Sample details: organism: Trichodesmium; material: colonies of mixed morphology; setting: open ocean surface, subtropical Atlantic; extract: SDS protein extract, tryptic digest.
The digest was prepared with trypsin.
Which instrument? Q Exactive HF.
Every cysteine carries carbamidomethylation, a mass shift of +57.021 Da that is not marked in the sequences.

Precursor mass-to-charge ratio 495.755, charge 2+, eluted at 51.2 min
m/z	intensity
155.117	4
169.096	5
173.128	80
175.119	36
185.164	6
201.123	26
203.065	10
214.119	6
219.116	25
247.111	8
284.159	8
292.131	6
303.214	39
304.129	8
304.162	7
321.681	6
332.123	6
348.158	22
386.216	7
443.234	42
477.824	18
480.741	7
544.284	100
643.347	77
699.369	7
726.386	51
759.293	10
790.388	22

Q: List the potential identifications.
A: SLM(ox)VTGPNR
Conf.: 0.99

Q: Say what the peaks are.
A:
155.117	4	unassigned
169.096	5	unassigned
173.128	80	a2
175.119	36	y1
185.164	6	unassigned
201.123	26	b2
203.065	10	unassigned
214.119	6	unassigned
219.116	25	int. M(ox)V-CO
247.111	8	int. M(ox)V
284.159	8	b3-CH4SO
292.131	6	unassigned
303.214	39	unassigned
304.129	8	unassigned
304.162	7	unassigned
321.681	6	unassigned
332.123	6	unassigned
348.158	22	b3
386.216	7	y3
443.234	42	y4
477.824	18	unassigned
480.741	7	unassigned
544.284	100	y5
643.347	77	y6
699.369	7	unassigned
726.386	51	y7-CH4SO
759.293	10	unassigned
790.388	22	y7

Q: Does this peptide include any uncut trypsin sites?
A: No.

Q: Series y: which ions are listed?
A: y1, y3, y4, y5, y6 and y7.

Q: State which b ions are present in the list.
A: b2 and b3.

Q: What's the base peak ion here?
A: The identity of the m/z 544.284 peak is y5: the last 5 residues (TGPNR), charge 1+.